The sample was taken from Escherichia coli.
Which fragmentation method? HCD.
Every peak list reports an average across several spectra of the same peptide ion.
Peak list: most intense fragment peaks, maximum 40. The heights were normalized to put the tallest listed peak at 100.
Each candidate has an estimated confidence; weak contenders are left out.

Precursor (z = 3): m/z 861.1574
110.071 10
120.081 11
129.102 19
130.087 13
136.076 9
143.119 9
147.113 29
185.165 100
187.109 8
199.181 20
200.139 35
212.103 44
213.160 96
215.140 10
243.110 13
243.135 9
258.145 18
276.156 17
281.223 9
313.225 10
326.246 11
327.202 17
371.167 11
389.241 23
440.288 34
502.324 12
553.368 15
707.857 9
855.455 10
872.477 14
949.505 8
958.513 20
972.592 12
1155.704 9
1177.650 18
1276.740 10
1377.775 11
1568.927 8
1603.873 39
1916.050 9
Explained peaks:
| m/z | ion |
|---|---|
| 147.113 | y(1) +K |
| 1177.650 | y(10) |
| 1276.740 | y(11) +V |
| 1377.775 | y(12) +T |
| 1603.873 | y(14) +PE |
| 958.513 | y(17)^2+ +PNT |
| 213.160 | b(2) +VL |
| 326.246 | b(3) +I |
| 440.288 | b(4) +N |
| 553.368 | b(5) +L |
| 129.102 | y(1)-H2O |
| 130.087 | y(1)-NH3 |
| 949.505 | y(17)-H2O^2+ |
| 185.165 | a(2) |
| 212.103 | int. PN |
| 243.110 | int. NQ |
| 258.145 | int. TVG |
| 371.167 | int. NQQ |
Possible sequences:
  VLINLLPNTPETVGIINQQLLEK plus a sodium ion in place of a proton (+21.982 Da), site not determined (0.60)
  VLINLLPNTPETVGIINQQLIEK plus a sodium ion in place of a proton (+21.982 Da), site not determined (0.30)